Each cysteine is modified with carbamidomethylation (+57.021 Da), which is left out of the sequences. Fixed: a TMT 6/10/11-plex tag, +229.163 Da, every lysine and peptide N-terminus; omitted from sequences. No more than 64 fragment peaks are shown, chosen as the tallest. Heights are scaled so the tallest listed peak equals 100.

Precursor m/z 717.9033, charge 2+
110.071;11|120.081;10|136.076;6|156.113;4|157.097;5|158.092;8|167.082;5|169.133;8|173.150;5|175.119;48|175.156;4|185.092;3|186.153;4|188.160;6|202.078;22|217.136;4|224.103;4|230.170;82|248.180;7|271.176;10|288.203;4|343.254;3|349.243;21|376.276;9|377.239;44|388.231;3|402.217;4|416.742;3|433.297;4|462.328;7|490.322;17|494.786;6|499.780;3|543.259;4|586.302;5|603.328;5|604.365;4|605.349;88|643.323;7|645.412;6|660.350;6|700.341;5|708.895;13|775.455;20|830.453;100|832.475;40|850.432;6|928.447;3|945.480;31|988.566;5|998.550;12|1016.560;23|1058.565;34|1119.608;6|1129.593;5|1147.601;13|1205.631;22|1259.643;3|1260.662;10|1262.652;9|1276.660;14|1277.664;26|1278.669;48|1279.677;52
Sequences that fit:
#1 FIDIGGPSMLR: 99%
Chemical formula: C62[13C]4H108N15[15N]O17S | Calculated monoisotopic mass: 1433.7904 Da | Precursor error: +1.2 ppm | Bonds covered: 8 of 10 | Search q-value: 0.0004 | Observed mass: 1433.792 Da | Cleavage: one end was not made by the enzyme | Stretches of unproven order: I4-G5, P7-S8
Fragment assignments:
830.45 → y8
605.35 → b3
230.17 → intact tag
175.12 → y1
377.24 → b1
832.48 → b6
1058.57 → y10
945.48 → y9
1016.56 → b8
349.24 → a1
775.46 → b5
490.32 → b2
708.90 → precursor-18^2+
1147.60 → b9
998.55 → b8-18
120.08 → immonium F
271.18 → y2-17
158.09 → y1-17
462.33 → a2
643.32 → y6-17
660.35 → y6
1119.61 → a9
988.57 → a8
700.34 → y7-17
167.08 → internal PS-18
157.10 → internal PS-28
1129.59 → b9-18
603.33 → y5
586.30 → y5-17
288.20 → y2
402.22 → y3-17
928.45 → y9-17
185.09 → internal PS

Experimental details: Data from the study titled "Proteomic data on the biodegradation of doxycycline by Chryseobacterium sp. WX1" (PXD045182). The sample was prepared from Chryseobacterium sp. P567. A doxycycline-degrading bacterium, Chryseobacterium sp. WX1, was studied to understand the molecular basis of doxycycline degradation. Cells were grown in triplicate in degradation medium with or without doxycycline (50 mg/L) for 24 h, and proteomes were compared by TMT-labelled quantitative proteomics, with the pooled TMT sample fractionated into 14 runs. Sample conditions: strain: WX1; material: cells; time: 24 h; medium: doxycycline degradation medium. Proteins were subjected to digestion with trypsin. MS/MS on Orbitrap Exploris 480, fragmentation by HCD.